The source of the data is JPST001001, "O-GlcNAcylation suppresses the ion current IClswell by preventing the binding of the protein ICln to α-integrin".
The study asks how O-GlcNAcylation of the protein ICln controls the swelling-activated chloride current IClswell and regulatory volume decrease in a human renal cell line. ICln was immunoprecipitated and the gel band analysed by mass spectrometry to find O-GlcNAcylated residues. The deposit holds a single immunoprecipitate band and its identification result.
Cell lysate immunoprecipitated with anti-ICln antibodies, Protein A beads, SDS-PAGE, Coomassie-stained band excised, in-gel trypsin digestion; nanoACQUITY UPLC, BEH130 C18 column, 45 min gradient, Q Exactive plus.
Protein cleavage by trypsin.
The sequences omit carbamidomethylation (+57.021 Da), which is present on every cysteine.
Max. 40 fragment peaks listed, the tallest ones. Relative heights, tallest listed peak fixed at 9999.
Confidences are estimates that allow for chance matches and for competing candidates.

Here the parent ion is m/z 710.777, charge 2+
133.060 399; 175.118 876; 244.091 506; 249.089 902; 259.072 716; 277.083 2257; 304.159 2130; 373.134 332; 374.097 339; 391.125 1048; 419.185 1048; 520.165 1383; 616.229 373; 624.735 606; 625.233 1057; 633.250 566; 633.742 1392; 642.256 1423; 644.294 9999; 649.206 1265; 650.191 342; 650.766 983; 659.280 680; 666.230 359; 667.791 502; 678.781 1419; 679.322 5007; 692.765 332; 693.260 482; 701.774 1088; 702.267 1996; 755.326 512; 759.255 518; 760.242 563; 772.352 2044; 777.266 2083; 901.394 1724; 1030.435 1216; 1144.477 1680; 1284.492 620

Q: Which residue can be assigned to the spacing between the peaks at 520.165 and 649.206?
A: Observed difference: 129.041. Matching residue: glutamate (E). Residue mass: 129.043.

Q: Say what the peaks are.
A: {"y(1) +R": 175.12, "y(2) +E": 304.16, "y(3) +D": 419.19, "y(5) +PQ": 644.29, "y(6) +Q": 772.35, "y(7) +E": 901.39, "y(8) +E": 1030.44, "y(9) +N": 1144.48, "b(2) +M(ox)E": 277.08, "b(3) +N": 391.13, "b(4) +E": 520.17, "b(5) +E": 649.21, "b(6) +Q": 777.27, "y(6)-NH3": 755.33, "b(2)-H2O": 259.07, "b(3)-NH3": 374.10, "b(6)-H2O": 759.26, "b(6)-NH3": 760.24, "a(2)": 249.09, "precursor-CH4SO 2+": 678.78, "precursor-H2O 2+": 701.77, "precursor-NH3 2+": 702.27, "EN internal": 244.09, "ENE internal": 373.13}

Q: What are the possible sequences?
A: M(ox)ENEEQPQDER (firm)

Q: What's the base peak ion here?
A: What appears at m/z 644.294 is y(5), namely the last 5 residues (PQDER), charge 1+.

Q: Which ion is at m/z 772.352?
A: The ion at m/z 772.352 is y(6), corresponding to the last 6 residues (QPQDER), charge 1+.